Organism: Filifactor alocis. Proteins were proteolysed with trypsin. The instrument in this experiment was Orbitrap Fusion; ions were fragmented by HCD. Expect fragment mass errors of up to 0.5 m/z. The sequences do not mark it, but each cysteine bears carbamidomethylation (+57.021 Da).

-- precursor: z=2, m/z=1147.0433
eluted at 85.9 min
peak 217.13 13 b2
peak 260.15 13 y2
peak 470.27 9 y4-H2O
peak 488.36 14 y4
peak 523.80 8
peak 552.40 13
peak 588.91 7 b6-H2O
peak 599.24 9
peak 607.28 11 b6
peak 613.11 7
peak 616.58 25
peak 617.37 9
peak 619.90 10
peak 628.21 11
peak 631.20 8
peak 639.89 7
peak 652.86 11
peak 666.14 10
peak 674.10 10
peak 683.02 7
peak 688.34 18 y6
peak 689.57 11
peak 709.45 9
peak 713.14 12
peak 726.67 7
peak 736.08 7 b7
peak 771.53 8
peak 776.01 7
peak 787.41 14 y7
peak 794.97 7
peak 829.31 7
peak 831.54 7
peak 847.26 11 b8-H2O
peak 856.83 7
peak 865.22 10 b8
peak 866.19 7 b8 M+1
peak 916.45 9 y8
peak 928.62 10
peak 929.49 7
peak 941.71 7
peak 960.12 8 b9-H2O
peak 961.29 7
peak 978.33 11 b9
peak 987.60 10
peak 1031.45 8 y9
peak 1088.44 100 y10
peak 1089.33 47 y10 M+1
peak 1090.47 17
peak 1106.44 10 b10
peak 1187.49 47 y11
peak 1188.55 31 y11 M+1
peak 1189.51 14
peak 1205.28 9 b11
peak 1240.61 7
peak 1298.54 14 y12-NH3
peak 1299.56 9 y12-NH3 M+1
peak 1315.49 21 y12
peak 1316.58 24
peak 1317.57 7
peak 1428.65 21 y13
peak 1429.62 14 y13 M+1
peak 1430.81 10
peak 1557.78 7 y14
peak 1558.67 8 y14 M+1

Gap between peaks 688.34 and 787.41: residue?
The separation is 99.07, consistent with valine (V) at residue mass 99.07.

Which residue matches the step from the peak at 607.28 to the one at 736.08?
The spacing of 128.80 matches glutamate (E), whose residue mass is 129.04.

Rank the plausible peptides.
SEMSGDEELQVGDEVSLEVIK
Reliability: 0.99

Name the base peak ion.
At m/z 1088.44 the ion is y10, which denotes the last 10 residues (GDEVSLEVIK), charge 1+.